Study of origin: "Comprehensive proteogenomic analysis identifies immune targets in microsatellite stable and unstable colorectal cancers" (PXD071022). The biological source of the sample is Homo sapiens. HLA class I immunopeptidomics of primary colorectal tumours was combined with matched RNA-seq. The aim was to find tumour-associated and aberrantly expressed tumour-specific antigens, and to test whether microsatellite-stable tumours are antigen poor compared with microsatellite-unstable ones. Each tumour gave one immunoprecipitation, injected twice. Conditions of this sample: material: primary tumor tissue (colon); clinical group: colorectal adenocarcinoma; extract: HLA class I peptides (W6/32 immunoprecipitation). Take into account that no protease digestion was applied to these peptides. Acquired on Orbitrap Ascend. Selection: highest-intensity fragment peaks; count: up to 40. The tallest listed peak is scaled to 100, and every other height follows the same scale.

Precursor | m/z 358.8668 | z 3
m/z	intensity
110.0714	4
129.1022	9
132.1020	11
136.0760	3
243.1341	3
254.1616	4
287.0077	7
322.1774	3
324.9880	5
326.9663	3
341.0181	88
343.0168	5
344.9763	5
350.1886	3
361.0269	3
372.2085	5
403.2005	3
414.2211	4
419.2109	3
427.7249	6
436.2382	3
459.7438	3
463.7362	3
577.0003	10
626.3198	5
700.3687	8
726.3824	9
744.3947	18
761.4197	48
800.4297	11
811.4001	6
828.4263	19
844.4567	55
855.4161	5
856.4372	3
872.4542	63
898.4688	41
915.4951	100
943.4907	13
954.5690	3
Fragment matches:
y1 132.1020
y8++ 459.7438
b5++ 322.1774
b6 744.3947
b7 872.4542
b8 943.4907
b5-NH3 626.3198
b6-H2O 726.3824
b7-H2O++ 427.7249
b8-NH3++ 463.7362
a7 844.4567
a8 915.4951
First choice: RAMRQTQAL, very high, 99%
Chemical formula: C43H79N17O13S
Precursor mass error: +2.0 ppm
Share of listed intensity explained: 48%
Cleavages seen: 5 of 8
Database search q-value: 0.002
Species: Homo sapiens
Precursor neutral mass: 1073.579 Da